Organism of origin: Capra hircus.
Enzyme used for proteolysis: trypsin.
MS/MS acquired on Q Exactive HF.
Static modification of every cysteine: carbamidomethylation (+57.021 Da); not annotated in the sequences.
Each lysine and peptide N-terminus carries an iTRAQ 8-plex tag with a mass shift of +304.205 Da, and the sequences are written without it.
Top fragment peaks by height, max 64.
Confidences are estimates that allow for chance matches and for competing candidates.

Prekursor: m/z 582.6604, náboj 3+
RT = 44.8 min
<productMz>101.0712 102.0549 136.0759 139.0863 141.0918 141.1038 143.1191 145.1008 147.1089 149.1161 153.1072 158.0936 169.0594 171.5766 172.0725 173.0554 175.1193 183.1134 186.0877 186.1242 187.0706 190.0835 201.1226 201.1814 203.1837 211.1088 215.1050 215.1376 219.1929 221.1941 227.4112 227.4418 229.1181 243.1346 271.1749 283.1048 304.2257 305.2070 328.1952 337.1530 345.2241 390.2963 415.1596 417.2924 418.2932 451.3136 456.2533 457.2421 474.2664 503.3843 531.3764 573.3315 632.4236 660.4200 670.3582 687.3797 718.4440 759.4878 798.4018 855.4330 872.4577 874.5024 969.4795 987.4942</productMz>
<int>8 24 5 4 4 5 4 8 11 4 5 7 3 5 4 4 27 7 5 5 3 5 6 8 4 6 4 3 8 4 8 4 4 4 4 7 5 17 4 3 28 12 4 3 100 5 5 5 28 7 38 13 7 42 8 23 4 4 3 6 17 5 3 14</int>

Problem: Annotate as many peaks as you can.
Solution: {"175.1193": "y1", "345.2241": "y3", "474.2664": "y4", "573.3315": "y5", "687.3797": "y6", "872.4577": "y8", "987.4942": "y9", "418.2932": "b1", "531.3764": "b2", "660.4200": "b3", "759.4878": "b4", "874.5024": "b5", "158.0936": "y1-17", "271.1749": "y2-17", "328.1952": "y3-17", "456.2533": "y4-18", "457.2421": "y4-17", "670.3582": "y6-17", "798.4018": "y7-17", "855.4330": "y8-17", "969.4795": "y9-18", "390.2963": "a1", "503.3843": "a2", "632.4236": "a3", "169.0594": "internal-EG-18", "173.0554": "internal-N[Deamidated]G", "186.0877": "internal-GQ", "187.0706": "internal-EG", "201.1226": "internal-EV-28", "211.1088": "internal-EV-18", "215.1376": "internal-IE-28", "229.1181": "internal-EV", "243.1346": "internal-IE", "101.0712": "immonium Q", "102.0549": "immonium E"}

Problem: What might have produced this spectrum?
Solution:
  LIEVN[Deamidated]GQNVEGLR 0.99